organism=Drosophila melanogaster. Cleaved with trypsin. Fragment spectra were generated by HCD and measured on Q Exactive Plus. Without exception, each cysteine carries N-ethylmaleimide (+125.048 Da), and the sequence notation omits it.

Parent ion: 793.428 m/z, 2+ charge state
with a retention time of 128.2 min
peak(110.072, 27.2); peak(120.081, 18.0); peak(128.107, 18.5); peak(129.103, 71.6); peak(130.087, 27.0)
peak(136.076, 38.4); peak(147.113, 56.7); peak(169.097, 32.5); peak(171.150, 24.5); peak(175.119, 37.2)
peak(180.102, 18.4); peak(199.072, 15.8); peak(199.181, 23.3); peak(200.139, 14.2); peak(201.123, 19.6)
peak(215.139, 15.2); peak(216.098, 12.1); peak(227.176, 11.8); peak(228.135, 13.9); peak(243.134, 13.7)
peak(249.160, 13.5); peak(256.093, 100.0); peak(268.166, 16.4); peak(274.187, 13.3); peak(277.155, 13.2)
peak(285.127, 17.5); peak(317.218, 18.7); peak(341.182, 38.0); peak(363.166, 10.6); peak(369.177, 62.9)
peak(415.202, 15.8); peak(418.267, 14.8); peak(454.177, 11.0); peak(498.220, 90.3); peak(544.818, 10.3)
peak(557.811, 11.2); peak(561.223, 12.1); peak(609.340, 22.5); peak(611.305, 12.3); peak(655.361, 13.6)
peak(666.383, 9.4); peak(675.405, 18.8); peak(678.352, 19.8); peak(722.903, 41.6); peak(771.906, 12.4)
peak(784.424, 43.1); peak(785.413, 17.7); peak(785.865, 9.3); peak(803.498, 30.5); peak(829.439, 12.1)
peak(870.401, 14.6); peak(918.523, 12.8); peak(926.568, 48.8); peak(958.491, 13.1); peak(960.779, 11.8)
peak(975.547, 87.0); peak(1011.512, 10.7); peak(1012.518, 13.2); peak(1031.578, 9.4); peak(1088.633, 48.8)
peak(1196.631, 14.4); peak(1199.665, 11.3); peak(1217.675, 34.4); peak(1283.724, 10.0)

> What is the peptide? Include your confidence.
(+26.02)-DGGLELGDKSGLTGIK
Probability correct: 90%
Also possible: none

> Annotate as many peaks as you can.
y1-H2O: 129.103
y1-NH3: 130.087
y1: 147.113
b2: 199.072
int. LT: 215.139
int. GGL: 228.135
int. LE: 243.134
b3: 256.093
y3: 317.218
a4: 341.182
b4: 369.177
y4: 418.267
b5: 498.220
y11 2+: 544.818
y12 2+: 609.340
b6: 611.305
y7: 675.405
y15 2+: 722.903
prec-H2O 2+: 784.424
y8: 803.498
y9: 918.523
y10: 975.547
y11: 1088.633
y12-H2O: 1199.665
y12: 1217.675

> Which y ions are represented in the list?
y1, y3, y4, y7, y8, y9, y10, y11, y12 and y15.